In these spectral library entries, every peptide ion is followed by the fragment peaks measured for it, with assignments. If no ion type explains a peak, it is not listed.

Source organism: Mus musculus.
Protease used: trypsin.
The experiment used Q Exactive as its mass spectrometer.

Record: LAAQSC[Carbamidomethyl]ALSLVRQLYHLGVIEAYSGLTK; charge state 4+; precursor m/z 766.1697
m/z=1137.611 I=100 annotation=y11
m/z=893.482 I=76 annotation=y24^3
m/z=959.852 I=55 annotation=y26^3
m/z=981.523 I=54 annotation=y9
m/z=868.440 I=51 annotation=y8
m/z=1250.693 I=41 annotation=y12
m/z=983.531 I=36 annotation=y27^3
m/z=739.396 I=33 annotation=y7
m/z=248.159 I=29 annotation=y2
m/z=954.511 I=28 annotation=b17-NH3^2
m/z=256.165 I=28 annotation=b3
m/z=936.168 I=28 annotation=y25^3
m/z=864.470 I=27 annotation=y23^3
m/z=668.359 I=24 annotation=y6
m/z=1080.592 I=22 annotation=y10
m/z=694.381 I=21 annotation=y13^2
m/z=505.296 I=18 annotation=y5
m/z=1124.119 I=17 annotation=y20^2
m/z=887.480 I=17 annotation=y16-H2O^2
m/z=1339.721 I=15 annotation=y24^2
m/z=418.264 I=14 annotation=y4
m/z=906.484 I=14 annotation=b16^2
Reliability: 0.99

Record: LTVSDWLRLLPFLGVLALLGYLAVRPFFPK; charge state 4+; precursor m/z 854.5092
m/z=1197.690 I=100 annotation=b10
m/z=1294.722 I=99 annotation=y11
m/z=244.163 I=62 annotation=y2
m/z=245.127 I=58 annotation=int PF
m/z=1084.599 I=57 annotation=b9
m/z=1110.152 I=54 annotation=y20^2 iso1
m/z=931.059 I=45 annotation=y17^2
m/z=647.868 I=44 annotation=b11^2
m/z=796.470 I=41 annotation=y14^2
m/z=1407.810 I=39 annotation=y12
m/z=760.949 I=38 annotation=y13^2
m/z=961.567 I=37 annotation=y8
m/z=1074.632 I=33 annotation=y9
m/z=791.457 I=32 annotation=y6
m/z=1109.651 I=30 annotation=y20^2
m/z=296.196 I=29 annotation=b3-H2O
m/z=358.210 I=29 annotation=int LPF
m/z=415.231 I=27 annotation=int PFLG
m/z=486.266 I=26 annotation=b8^2
m/z=971.522 I=26 annotation=b8
m/z=704.407 I=23 annotation=y12^2
m/z=542.808 I=23 annotation=b9^2
m/z=635.352 I=23 annotation=y5
m/z=1056.612 I=23 annotation=a9
m/z=1237.694 I=21 annotation=y10
m/z=514.303 I=20 annotation=int PFLGV
m/z=797.462 I=19 annotation=b14-H2O^2
m/z=1520.889 I=18 annotation=y13
m/z=341.216 I=18 annotation=int GVLA
m/z=1169.694 I=18 annotation=a10
m/z=806.469 I=18 annotation=b14^2
Reliability: 0.99

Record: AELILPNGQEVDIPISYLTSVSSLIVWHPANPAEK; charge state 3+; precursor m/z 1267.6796
m/z=314.170 I=100 annotation=b3
m/z=427.254 I=86 annotation=b4
m/z=726.376 I=56 annotation=y7
m/z=1631.338 I=36 annotation=y30^2
m/z=399.259 I=26 annotation=a4
m/z=2409.258 I=25 annotation=y22
m/z=863.435 I=25 annotation=y8
m/z=1049.514 I=22 annotation=y9
m/z=1148.582 I=21 annotation=y10
m/z=1548.817 I=20 annotation=y14
m/z=1261.670 I=19 annotation=y11
m/z=1205.146 I=19 annotation=y22^2
m/z=444.244 I=18 annotation=y4
m/z=540.338 I=16 annotation=b5
m/z=625.291 I=13 annotation=int PNGQEV
m/z=512.343 I=10 annotation=a5
m/z=1835.959 I=9 annotation=y17
m/z=1622.828 I=9 annotation=y30-NH3^2
m/z=397.181 I=8 annotation=int PNGQ
m/z=1734.905 I=7 annotation=y16
m/z=2199.144 I=7 annotation=y20
m/z=1392.725 I=7 annotation=b13
m/z=1461.777 I=7 annotation=y13
m/z=1319.201 I=7 annotation=y24^2
m/z=1375.743 I=6 annotation=y12 iso1
m/z=1374.751 I=6 annotation=y12
m/z=1687.874 I=5 annotation=y31^2
Reliability: 0.99

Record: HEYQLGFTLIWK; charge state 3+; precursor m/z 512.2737
m/z=120.080 I=100 annotation=F immonium
m/z=129.102 I=49 annotation=y1-H2O
m/z=110.071 I=35 annotation=H immonium
m/z=558.228 I=34 annotation=b4
m/z=333.190 I=29 annotation=y2
m/z=136.075 I=21 annotation=Y immonium
m/z=660.403 I=17 annotation=y5
m/z=267.108 I=16 annotation=b2
m/z=159.090 I=11 annotation=W immonium
m/z=430.170 I=11 annotation=b3
m/z=147.112 I=10 annotation=y1
m/z=864.487 I=10 annotation=y7
m/z=187.143 I=9 annotation=int TL-CO
m/z=279.618 I=8 annotation=b4^2
m/z=412.160 I=8 annotation=b3-H2O
m/z=728.334 I=7 annotation=b6
m/z=215.139 I=7 annotation=int TL
m/z=559.357 I=7 annotation=y4
m/z=130.086 I=7 annotation=y1-NH3
m/z=446.274 I=6 annotation=y3
m/z=316.162 I=5 annotation=y2-NH3
m/z=807.466 I=5 annotation=y6
m/z=306.144 I=5 annotation=int GFT
Reliability: 0.99